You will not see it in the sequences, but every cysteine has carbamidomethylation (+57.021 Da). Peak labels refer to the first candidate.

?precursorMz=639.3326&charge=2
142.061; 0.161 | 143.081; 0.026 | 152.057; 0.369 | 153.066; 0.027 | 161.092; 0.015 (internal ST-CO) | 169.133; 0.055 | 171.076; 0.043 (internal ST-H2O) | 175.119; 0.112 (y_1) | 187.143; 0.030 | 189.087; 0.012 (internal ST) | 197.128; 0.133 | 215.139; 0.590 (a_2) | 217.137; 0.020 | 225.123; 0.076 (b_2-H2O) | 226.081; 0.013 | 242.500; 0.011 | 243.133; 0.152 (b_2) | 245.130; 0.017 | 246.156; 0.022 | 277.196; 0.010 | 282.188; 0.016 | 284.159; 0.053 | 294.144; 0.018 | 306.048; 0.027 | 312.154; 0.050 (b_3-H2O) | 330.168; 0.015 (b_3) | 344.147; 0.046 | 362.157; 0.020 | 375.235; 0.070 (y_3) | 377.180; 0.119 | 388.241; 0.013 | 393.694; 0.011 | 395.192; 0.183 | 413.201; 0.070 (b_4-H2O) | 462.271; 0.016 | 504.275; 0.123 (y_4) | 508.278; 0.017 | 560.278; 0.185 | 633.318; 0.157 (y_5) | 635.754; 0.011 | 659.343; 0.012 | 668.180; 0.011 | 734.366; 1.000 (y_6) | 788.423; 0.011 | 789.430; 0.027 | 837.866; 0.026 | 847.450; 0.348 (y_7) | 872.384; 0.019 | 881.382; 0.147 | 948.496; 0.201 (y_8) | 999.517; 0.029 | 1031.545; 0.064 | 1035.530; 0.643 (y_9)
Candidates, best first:
* ELSTITEESLR (confidence 99%)
Mods: none
Elemental formula: C53H92N14O22
Precursor mass error: -0.3 ppm
Cleavages seen: 8 of 10
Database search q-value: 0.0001
Precursor neutral mass: 1276.651 Da
Order not shown by the fragments: E1-L2, S9-L10

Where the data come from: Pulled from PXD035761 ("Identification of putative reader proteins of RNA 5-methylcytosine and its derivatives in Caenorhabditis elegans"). Sample species: Caenorhabditis elegans. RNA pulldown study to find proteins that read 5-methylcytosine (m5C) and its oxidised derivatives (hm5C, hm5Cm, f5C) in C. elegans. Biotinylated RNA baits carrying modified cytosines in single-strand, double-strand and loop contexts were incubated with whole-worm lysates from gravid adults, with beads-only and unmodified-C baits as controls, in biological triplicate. Sample conditions: material: whole worm lysate, RNA bait pulldown; time: gravid adult; medium: NGM plates with E. coli HB101. Peptides were generated by digestion with trypsin. Instrument of acquisition: Q Exactive. Charge deconvolution was applied to those fragments whose charge was readable.